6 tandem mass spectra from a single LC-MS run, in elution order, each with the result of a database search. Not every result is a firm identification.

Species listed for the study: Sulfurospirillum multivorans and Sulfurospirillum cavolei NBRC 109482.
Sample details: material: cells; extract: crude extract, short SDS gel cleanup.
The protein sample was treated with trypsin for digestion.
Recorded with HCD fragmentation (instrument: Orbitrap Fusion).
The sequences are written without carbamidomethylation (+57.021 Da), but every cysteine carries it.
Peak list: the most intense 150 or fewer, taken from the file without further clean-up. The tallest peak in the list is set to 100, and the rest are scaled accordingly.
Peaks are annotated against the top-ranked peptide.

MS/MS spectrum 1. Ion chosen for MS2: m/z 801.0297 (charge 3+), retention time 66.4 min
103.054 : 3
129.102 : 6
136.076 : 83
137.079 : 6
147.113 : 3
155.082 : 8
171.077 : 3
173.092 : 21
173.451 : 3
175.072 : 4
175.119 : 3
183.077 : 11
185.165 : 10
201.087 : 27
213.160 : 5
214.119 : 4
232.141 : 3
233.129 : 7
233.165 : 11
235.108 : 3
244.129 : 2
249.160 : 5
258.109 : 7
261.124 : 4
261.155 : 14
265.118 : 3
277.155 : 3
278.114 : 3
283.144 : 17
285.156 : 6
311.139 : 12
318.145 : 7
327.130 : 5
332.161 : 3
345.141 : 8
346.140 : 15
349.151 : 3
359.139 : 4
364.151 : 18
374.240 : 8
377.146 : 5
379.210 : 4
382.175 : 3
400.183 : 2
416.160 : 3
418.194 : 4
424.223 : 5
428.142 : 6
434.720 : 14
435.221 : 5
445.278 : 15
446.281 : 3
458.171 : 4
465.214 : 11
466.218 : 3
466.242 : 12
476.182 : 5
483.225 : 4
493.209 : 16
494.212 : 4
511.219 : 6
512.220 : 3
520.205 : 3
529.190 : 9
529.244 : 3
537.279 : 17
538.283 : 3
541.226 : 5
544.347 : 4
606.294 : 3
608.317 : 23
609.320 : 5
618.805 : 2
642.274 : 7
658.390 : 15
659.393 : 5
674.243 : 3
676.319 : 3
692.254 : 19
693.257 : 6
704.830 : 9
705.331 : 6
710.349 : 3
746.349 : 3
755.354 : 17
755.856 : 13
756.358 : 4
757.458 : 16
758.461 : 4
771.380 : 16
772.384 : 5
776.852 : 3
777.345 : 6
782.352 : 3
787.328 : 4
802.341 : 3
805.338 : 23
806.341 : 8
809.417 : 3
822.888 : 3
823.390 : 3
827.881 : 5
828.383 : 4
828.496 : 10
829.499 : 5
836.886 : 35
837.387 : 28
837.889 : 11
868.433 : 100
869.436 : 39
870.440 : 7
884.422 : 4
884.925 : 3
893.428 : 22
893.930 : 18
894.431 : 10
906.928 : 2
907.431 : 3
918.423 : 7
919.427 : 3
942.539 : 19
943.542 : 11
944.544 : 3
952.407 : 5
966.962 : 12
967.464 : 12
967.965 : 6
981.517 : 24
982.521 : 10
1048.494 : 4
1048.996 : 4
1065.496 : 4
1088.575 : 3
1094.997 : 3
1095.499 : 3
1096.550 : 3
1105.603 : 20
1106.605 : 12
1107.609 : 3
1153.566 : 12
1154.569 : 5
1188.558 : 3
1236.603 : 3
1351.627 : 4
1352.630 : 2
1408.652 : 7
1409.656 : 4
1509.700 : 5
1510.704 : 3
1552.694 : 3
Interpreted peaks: -
Proposed sequence: no reliable match
A peptide near this m/z would explain some peaks: SSTSMSADGPM(ox)NLYNAVNVAINK/3 at m/z 800.71, with y1 147.113, b2 175.072, y2 261.155, y3 374.240, y4 445.278, y5 544.347, y6 658.390, y7 757.458, y8 828.496, y9 942.539, y10 1105.603

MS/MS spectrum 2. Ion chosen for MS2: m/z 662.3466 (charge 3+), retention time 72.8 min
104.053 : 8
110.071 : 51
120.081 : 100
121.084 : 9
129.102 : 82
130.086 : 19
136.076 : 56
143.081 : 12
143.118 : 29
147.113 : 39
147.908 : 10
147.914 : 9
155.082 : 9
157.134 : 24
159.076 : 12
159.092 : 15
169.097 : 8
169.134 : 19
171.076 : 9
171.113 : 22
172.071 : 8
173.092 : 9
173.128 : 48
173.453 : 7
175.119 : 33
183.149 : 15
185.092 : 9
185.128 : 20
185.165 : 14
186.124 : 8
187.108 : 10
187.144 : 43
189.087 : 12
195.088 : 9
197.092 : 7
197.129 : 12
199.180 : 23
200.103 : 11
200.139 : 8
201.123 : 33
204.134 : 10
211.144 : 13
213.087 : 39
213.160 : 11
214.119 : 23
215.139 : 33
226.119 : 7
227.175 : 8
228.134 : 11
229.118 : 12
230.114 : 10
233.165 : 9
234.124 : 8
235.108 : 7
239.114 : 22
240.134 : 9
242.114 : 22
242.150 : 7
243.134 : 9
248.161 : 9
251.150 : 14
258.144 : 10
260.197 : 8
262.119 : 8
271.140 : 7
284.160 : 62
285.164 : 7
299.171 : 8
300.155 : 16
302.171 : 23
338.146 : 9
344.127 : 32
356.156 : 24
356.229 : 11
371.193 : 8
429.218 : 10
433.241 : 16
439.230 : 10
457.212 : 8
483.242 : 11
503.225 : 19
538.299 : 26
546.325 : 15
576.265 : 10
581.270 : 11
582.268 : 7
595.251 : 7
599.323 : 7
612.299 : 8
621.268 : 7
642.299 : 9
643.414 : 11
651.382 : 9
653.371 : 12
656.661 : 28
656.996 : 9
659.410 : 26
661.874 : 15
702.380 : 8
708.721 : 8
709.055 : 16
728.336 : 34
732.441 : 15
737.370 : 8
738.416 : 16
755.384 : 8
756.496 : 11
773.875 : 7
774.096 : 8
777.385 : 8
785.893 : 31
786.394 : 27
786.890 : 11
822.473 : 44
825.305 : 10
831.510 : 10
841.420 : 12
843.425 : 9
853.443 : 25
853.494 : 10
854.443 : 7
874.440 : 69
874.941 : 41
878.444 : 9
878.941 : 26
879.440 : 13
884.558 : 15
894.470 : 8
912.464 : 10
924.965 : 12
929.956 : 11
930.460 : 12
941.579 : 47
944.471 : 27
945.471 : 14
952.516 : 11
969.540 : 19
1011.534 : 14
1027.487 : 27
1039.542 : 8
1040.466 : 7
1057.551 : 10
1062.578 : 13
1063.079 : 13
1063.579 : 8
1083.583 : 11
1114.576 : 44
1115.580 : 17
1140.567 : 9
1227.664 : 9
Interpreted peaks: -
Proposed sequence: not identified
A peptide near this m/z would explain some peaks: ALIDAIFADGYR/2 at m/z 662.85, with y1 175.119, b2 185.128, y5 581.270, y6 728.336, y7 841.420, y8 912.464, y9 1027.487, y10 1140.567

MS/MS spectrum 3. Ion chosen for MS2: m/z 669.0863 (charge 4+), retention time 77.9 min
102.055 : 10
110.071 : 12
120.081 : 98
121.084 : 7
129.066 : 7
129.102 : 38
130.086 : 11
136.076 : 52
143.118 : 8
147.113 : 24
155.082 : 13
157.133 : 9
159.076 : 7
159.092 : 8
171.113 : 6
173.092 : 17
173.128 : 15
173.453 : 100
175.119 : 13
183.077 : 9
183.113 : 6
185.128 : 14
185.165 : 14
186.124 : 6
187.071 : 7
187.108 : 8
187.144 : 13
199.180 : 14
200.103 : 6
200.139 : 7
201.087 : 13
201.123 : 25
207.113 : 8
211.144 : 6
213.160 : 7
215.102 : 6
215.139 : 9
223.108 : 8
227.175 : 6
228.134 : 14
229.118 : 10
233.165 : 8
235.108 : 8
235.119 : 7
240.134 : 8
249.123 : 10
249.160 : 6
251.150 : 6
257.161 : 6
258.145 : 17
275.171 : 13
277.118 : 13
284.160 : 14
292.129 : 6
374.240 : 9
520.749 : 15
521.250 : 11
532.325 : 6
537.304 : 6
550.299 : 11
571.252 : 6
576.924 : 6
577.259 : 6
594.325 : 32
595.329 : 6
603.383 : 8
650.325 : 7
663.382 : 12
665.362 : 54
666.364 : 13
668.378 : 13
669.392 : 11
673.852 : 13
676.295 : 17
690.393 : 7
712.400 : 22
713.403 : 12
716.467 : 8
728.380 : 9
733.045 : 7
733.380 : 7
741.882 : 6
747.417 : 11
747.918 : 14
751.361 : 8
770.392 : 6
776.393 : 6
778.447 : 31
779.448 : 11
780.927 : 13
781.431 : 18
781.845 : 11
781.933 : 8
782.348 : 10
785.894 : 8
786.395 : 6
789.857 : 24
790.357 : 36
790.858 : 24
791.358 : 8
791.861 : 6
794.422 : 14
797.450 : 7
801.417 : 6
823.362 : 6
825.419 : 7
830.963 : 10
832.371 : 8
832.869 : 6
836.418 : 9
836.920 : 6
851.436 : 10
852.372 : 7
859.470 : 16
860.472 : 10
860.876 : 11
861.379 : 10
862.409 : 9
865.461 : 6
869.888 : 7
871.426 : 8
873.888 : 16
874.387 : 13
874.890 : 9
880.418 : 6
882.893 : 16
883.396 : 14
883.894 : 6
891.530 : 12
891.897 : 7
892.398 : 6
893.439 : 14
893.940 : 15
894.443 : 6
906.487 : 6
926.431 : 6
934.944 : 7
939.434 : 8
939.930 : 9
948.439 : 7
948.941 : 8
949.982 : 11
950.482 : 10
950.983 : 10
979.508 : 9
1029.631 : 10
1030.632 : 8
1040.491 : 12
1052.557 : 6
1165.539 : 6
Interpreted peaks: -
Proposed sequence: no confident match

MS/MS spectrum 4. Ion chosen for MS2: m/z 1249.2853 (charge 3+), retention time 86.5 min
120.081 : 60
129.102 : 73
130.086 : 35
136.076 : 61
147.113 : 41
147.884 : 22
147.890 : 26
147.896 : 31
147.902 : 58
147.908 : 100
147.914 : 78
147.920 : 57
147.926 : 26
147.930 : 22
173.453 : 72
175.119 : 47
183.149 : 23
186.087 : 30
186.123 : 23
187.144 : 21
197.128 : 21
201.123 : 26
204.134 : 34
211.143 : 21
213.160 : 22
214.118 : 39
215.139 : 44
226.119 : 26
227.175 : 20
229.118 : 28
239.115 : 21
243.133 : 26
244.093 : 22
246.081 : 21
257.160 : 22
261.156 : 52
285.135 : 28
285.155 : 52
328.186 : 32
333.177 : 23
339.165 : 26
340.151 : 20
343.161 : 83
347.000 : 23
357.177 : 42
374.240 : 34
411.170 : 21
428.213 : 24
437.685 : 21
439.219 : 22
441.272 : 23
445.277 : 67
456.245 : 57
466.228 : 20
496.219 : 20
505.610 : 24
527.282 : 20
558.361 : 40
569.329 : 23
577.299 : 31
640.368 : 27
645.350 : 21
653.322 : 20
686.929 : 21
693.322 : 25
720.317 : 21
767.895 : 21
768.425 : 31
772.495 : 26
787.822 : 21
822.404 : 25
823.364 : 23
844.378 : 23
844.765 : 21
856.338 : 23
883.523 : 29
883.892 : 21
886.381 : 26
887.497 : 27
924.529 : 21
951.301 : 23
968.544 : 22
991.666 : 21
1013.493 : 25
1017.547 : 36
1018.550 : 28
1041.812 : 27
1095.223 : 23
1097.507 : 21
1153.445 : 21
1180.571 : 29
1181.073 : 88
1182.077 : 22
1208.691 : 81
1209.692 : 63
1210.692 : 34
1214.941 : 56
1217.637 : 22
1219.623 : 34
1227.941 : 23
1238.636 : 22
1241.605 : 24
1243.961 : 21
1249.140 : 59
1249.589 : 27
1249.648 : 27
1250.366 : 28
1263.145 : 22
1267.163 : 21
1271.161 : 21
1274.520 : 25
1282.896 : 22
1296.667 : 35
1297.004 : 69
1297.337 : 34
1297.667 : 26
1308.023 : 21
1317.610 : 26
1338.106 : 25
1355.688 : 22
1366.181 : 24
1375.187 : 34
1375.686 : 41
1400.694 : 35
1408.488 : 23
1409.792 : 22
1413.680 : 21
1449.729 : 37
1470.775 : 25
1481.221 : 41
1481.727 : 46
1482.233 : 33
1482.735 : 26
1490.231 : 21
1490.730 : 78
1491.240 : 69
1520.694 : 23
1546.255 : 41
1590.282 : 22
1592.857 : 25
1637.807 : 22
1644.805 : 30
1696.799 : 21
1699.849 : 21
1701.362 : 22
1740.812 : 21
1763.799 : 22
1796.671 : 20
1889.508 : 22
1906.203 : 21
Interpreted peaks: -
Proposed sequence: none found

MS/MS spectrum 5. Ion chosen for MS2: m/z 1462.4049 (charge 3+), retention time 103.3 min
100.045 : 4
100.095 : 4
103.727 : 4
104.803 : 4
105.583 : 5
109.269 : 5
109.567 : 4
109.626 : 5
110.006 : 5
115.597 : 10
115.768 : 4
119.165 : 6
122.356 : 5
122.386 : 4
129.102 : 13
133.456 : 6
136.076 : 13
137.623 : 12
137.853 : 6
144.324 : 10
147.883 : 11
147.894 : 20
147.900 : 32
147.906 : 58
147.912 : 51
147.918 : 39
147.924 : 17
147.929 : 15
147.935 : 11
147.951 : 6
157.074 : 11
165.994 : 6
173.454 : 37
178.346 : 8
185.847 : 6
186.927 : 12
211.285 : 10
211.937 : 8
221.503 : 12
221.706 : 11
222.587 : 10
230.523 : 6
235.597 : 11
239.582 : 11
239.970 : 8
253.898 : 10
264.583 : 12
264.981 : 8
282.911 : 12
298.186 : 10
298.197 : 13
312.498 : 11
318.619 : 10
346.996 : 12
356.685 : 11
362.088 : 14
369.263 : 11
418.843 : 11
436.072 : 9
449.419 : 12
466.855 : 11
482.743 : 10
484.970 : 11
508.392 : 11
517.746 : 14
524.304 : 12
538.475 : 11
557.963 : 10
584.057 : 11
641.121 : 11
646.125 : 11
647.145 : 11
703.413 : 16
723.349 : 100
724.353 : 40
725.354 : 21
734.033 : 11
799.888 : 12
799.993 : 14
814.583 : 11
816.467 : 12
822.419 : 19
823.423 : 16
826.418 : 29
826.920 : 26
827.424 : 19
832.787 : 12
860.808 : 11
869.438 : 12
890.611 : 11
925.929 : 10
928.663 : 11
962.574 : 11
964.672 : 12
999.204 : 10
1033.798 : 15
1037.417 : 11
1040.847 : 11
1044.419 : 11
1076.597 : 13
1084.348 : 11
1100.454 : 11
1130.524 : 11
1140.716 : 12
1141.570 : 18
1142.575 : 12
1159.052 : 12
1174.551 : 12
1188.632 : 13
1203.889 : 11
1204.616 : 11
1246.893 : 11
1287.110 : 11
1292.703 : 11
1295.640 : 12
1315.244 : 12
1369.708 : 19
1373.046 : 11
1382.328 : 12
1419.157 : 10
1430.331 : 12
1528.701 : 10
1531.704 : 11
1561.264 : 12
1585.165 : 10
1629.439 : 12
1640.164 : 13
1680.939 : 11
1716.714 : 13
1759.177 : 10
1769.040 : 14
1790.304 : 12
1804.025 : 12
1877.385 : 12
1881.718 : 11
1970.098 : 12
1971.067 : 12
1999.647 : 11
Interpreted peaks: -
Proposed sequence: no confident match

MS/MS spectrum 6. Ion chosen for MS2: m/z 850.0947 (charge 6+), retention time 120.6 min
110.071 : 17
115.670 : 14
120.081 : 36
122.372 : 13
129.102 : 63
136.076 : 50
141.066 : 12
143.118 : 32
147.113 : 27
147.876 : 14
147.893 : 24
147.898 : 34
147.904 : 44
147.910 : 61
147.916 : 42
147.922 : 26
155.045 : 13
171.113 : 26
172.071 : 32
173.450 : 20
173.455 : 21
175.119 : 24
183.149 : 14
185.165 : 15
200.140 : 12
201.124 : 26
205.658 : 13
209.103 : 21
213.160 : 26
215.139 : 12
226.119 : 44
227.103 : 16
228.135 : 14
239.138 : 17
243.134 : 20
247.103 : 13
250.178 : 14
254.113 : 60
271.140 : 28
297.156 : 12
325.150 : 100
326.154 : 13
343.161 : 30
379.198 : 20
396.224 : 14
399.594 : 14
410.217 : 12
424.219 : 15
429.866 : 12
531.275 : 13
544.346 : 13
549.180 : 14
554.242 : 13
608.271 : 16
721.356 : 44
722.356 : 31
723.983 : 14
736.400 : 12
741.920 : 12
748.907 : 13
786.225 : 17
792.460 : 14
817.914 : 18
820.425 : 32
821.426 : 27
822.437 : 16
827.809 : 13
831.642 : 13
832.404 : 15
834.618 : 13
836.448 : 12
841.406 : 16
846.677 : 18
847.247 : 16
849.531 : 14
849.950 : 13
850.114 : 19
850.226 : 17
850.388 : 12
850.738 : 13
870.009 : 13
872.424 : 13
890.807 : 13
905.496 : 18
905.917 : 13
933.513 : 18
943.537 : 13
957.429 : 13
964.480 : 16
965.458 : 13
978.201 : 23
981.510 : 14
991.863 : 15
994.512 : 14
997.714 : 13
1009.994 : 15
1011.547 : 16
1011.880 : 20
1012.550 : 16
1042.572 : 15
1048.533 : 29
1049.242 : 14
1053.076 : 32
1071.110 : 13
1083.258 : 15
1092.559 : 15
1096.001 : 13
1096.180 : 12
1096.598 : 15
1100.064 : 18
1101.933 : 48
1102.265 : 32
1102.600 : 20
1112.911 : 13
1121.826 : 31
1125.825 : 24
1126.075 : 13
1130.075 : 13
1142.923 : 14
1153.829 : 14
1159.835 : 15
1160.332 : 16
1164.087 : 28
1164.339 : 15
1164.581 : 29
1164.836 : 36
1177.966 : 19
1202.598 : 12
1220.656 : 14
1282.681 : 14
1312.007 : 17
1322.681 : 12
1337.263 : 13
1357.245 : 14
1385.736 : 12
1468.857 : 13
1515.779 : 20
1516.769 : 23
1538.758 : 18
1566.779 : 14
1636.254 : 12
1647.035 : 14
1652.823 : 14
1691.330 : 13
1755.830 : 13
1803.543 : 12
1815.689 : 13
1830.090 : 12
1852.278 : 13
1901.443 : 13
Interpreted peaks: -
Proposed sequence: unknown